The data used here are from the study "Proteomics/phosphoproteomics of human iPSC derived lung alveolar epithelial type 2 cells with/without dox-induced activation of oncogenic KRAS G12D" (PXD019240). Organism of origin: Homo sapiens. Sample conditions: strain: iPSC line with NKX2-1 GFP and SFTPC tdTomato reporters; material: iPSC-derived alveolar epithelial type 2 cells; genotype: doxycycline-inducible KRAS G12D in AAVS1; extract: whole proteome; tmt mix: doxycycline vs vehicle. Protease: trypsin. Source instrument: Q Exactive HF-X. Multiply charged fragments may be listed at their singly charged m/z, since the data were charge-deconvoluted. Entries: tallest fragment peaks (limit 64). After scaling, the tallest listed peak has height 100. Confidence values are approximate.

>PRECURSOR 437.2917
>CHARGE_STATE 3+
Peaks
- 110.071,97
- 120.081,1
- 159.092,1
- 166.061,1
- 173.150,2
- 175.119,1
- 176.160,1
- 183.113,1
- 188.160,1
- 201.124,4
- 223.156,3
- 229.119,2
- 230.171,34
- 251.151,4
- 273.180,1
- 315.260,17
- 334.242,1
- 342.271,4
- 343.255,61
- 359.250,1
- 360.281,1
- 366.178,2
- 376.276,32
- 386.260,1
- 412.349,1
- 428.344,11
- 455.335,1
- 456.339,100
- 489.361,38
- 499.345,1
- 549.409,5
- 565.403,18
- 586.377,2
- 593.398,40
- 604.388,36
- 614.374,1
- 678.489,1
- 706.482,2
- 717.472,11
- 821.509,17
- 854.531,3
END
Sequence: [TMT6plex]-IIHLDLK[TMT6plex]
Estimated confidence: 0.35
Other possibilities: [TMT6plex]-LLHLDLK[TMT6plex] - 0.30; [TMT6plex]-ILHLDLK[TMT6plex] - 0.30
Measured neutral mass: 1308.853 Da
Fragment annotation (top candidate):
* 376.276 = y1
* 489.361 = y2
* 604.388 = y3
* 717.472 = y4
* 854.531 = y5
* 343.255 = b1
* 456.339 = b2
* 593.398 = b3
* 706.482 = b4
* 821.509 = b5
* 359.250 = y1-NH3
* 586.377 = y3-H2O
* 315.260 = a1
* 428.344 = a2
* 565.403 = a3
* 678.489 = a4
* 201.124 = internal LD-CO
* 223.156 = internal IH-CO
* 229.119 = internal LD
* 251.151 = internal IH
* 366.178 = internal HLD
* 110.071 = H immonium
* 230.171 = cleaved tag